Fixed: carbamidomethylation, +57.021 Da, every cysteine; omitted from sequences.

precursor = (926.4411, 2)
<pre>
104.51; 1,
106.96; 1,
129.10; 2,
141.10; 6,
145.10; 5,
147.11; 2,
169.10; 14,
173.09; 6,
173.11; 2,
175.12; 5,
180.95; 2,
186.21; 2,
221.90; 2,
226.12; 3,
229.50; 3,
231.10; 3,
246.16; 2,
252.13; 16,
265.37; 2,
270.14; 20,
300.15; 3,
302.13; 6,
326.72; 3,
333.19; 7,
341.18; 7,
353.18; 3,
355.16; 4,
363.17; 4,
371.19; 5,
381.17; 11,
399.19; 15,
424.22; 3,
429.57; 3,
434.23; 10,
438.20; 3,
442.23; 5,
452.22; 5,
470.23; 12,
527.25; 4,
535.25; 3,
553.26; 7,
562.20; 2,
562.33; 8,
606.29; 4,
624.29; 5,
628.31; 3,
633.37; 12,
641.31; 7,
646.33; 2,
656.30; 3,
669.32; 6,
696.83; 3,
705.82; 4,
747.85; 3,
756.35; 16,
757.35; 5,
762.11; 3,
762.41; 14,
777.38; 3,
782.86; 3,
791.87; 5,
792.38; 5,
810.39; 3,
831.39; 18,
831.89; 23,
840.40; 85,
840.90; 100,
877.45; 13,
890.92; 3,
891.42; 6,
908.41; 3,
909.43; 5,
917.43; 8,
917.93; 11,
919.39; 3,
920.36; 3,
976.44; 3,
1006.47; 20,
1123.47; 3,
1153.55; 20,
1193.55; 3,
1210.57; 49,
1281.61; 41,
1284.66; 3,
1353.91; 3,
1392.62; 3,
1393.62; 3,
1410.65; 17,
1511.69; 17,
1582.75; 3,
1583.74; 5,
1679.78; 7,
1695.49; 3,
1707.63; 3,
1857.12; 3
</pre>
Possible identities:
- ATPATEAGFEDEAKTSAR 99%
Modifications: none | Monoisotopic mass: 1850.8646 Da | Precursor mass error: +1.6 ppm | Matched intensity: 84% | Bond coverage: 17 of 17 | Order not shown by the fragments: none
Marked peaks: [(141.10, "PA-CO internal"), (145.10, "a2+"), (169.10, "PA internal"), (173.09, "b2+"), (175.12, "y1+"), (231.10, "TE internal"), (246.16, "y2+"), (252.13, "b3-H2O+"), (270.14, "b3+"), (302.13, "ATE internal"), (333.19, "y3+"), (341.18, "b4+"), (371.19, "TPAT internal"), (399.19, "PATE internal"), (424.22, "b5-H2O+"), (434.23, "y4+"), (442.23, "b5+"), (470.23, "PATEA internal"), (553.26, "b6-H2O+"), (562.33, "y5+"), (624.29, "b7-H2O+"), (633.37, "y6+"), (641.31, "y12++"), (696.83, "y13-H2O++"), (705.82, "y13++"), (747.85, "y14-NH3++"), (756.35, "y14++"), (762.41, "y7+"), (782.86, "y15-H2O++"), (791.87, "y15++"), (792.38, "y15++ iso1"), (831.39, "y16-H2O++"), (831.89, "y16-NH3++"), (840.40, "y16++"), (840.90, "y16++ iso1"), (877.45, "y8+"), (890.92, "y17++"), (891.42, "y17++ iso1"), (917.43, "precursor-H2O++"), (917.93, "precursor-NH3++"), (1006.47, "y9+"), (1153.55, "y10+"), (1193.55, "y11-NH3+"), (1210.57, "y11+"), (1281.61, "y12+"), (1392.62, "y13-H2O+"), (1393.62, "y13-NH3+"), (1410.65, "y13+"), (1511.69, "y14+"), (1582.75, "y15+"), (1583.74, "y15+ iso1"), (1679.78, "y16+")]

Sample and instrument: Sample details: run type: standard. Spectra were acquired by HCD fragmentation. Source: synthetic peptides.